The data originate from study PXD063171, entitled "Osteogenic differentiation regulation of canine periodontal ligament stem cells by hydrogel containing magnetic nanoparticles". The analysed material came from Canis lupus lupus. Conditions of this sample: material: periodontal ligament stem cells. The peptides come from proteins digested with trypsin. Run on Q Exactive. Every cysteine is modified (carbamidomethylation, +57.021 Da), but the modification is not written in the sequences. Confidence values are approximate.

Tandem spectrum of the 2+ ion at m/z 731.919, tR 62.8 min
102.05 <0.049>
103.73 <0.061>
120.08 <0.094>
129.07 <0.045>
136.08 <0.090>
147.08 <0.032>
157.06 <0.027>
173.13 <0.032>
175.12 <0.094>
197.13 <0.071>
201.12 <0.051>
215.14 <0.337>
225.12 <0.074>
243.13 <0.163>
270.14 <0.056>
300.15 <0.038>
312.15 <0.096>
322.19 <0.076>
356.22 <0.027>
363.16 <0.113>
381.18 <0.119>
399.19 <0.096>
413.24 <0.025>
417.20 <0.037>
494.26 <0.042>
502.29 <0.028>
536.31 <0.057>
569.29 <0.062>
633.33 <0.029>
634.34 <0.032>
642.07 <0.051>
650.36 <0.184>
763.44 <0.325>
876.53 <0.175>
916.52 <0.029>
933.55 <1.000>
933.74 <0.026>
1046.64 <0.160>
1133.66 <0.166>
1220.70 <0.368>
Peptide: ELSSLGLLNTLFR
Posterior probability: 99%
Modifications: none
Intensity explained: 81%
Protein match: MYB binding protein 1a (MYBBP1A, A0A8C0RN57)
Organism: Canis lupus
Precursor neutral mass: 1461.823 Da
Order not shown by the fragments: E1-L2, T10-L11
Fragment ions: 933.55 y8+; 1220.70 y11+; 215.14 a2+; 763.44 y6+; 650.36 y5+; 876.53 y7+; 1133.66 y10+; 243.13 b2+; 1046.64 y9+; 399.19 b4-H2O+; 312.15 b3-H2O+; 120.08 imm(F); 175.12 y1+; 322.19 y2+; 225.12 b2-H2O+; 569.29 b6-H2O+; 536.31 y4+; 201.12 internal LS; 102.05 a1+; 417.20 b4+; 173.13 internal LS-CO; 633.33 y5-NH3+; 916.52 y8-NH3+